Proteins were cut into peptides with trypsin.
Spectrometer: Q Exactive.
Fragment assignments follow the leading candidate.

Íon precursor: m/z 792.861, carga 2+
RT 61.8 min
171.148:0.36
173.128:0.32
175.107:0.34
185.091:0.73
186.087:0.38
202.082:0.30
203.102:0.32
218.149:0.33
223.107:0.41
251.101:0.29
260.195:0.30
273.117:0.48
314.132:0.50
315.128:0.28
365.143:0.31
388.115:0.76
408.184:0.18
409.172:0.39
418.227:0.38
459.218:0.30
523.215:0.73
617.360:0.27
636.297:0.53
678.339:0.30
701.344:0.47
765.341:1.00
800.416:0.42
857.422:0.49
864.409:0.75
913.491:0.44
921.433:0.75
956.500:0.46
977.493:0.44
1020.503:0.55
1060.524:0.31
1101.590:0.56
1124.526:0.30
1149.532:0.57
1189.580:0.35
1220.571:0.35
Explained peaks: y(2) 218.149; y(4) 418.227; y(6) 678.339; y(8) 921.433; y(9) 1020.503; y(10) 1149.532; y(11) 1220.571; b(2) 251.101; b(3) 365.143; y(9)-CH4SO 956.500; a(2) 223.107; int SNA 273.117; int NAE 315.128
Top hit: YSNAEVDQLM(ox)AEAK
P(correct): 99%
Alternatives: nothing close
PTMs: oxidation on M10
Formula: C66H105N17O26S
Bond coverage: 8 of 13
Residues whose order the peaks leave open: Y1-S2, D7-Q8, L9-M10, A11-E12, A13-K14